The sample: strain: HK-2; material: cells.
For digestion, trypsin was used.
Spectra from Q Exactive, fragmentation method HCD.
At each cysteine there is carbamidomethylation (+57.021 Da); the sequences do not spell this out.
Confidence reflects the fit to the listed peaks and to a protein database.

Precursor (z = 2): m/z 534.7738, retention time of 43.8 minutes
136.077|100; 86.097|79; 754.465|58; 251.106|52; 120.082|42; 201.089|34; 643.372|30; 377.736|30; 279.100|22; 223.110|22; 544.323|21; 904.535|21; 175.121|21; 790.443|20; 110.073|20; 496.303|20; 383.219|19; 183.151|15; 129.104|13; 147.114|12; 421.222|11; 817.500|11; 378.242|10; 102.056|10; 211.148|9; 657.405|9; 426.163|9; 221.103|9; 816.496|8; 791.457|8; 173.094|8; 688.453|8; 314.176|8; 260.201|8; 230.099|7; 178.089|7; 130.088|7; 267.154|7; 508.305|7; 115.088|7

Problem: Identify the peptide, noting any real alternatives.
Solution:
  DYFFIAHR 0.99

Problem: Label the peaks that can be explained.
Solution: {"immonium Y": 136.077, "immonium L/I": 86.097, "a2": 251.106, "immonium F": 120.082, "y5": 643.372, "b2": 279.100, "y1": 175.121, "y6": 790.443, "immonium H": 110.073, "y4": 496.303, "y3": 383.219}

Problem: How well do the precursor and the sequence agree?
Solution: The calculated m/z comes out at 534.7667, for an error of +13.3 ppm.

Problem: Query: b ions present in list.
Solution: b2.